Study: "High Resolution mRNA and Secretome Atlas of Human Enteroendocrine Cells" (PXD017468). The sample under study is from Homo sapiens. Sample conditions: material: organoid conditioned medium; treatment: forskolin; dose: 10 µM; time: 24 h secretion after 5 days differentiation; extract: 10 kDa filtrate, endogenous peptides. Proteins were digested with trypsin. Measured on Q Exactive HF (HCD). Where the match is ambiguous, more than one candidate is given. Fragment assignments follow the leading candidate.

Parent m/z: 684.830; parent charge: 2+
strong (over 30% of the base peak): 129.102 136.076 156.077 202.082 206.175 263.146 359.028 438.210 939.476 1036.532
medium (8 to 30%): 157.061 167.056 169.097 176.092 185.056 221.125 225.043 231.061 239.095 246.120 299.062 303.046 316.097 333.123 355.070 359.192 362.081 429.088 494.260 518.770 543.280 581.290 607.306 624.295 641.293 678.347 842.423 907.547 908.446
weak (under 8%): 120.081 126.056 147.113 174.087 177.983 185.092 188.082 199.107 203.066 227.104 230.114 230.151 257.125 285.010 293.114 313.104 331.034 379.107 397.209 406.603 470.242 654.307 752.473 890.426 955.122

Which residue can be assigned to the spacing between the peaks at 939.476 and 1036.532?
A residue mass of 97.053, that of proline (P), matches the observed gap of 97.056.

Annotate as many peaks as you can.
{"y1-H2O": 129.102, "y1": 147.113, "a2": 174.087, "b2-NH3": 185.056, "b2": 202.082, "b3-NH3": 316.097, "b3": 333.123, "y3": 359.192, "int. PGIE": 397.209, "y9 2+": 470.242, "int. PPGIE": 494.260, "y10 2+": 518.770, "y5": 543.280, "int. PGIEPS": 581.290, "y6-H2O": 654.307, "y8": 842.423, "y9": 939.476, "y10": 1036.532}

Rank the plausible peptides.
1) SNMPPGIEPSPDK 0.99

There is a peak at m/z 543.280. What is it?
For m/z 543.280, the assignment is y5: the last 5 residues (PSPDK), charge 1+.

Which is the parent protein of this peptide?
Catalase (CAT, P00432, Bos taurus), residues 337 to 349.

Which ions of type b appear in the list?
b2 and b3.